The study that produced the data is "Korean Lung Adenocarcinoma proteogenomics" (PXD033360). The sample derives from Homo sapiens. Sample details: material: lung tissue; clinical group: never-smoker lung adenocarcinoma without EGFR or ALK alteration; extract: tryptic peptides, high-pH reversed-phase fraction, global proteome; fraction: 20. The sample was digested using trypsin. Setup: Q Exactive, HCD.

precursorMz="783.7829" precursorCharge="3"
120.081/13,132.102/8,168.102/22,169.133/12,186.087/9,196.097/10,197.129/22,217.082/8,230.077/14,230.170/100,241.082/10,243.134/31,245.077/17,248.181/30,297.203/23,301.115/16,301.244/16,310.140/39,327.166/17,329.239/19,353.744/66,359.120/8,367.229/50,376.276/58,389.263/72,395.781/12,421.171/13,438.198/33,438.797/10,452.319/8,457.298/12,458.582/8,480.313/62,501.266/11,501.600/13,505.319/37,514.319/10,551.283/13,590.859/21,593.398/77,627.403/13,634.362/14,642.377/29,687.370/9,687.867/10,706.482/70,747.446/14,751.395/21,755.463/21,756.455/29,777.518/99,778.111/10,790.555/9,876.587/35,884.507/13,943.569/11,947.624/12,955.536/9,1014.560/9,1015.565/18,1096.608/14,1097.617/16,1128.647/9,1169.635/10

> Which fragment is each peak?
- imm. F, 120.081
- whole tag, 230.170
- a1, 301.244
- b1, 329.239
- y1, 376.276
- y3++, 395.781
- b2, 457.298
- b3, 514.319
- y6++, 590.859
- b4, 627.403
- precursor-NH3+++, 778.111
- y3, 790.555
- b6, 884.507
- b7, 955.536
- b9, 1169.635

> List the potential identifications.
(+229.16)-VQGLEQAVDNFEGK(+229.16)K(+229.16)
Probability correct: 0.99
Runners-up: -